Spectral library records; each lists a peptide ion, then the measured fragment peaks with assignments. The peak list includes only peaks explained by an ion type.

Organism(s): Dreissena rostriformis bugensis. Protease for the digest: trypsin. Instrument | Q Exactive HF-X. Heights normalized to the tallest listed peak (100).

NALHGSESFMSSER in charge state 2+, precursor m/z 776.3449
110.072:89 = Imm-H
158.093:23 = a_2
175.119:31 = y_1
186.088:32 = b_2
195.088:16 = internal HG
223.155:9 = internal LH-CO
251.150:11 = internal LH
299.173:16 = b_3
436.230:16 = b_4
493.254:8 = b_5
609.269:11 = y_5
618.263:9 = y_11-H2O 2+
627.264:67 = y_11 2+
683.808:8 = y_12 2+
843.371:18 = y_7
972.420:13 = y_8
1059.435:23 = y_9
1116.463:100 = y_10
1253.525:46 = y_11
Estimated confidence: secure